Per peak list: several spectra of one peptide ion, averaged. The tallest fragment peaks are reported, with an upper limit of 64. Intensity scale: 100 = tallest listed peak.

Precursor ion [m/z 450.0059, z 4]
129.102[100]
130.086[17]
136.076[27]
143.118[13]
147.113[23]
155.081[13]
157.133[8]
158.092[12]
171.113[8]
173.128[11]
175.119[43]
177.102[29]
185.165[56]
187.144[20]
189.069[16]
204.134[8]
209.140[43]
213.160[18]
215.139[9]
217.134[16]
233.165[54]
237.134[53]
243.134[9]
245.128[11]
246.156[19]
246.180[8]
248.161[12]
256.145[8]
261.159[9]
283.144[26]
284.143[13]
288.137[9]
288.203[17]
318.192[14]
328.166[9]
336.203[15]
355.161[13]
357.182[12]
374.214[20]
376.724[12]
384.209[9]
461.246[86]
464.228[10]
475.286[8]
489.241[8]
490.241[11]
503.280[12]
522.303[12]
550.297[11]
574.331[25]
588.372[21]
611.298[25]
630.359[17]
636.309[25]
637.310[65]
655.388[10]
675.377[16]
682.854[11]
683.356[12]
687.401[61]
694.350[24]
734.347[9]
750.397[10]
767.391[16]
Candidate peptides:
- HVVVDKPFTVTLSQAR | 0.99
Modified residues: none | Chemical formula: C81H133N23O23 | Protein: Uncharacterized oxidoreductase YdgJ (ydgJ, P77376) | Location: 90-105
Assignments: y1-NH3 = 158.092; y1 = 175.119; a2 = 209.140; b2 = 237.134; y2 = 246.156; b3-H2O = 318.192; b3 = 336.203; y3 = 374.214; y4 = 461.246; b9-H2O 2+ = 503.280; a5 = 522.303; b5 = 550.297; y5 = 574.331; y6 = 675.377

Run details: Species sampled: Escherichia coli. Fragmentation technique: HCD.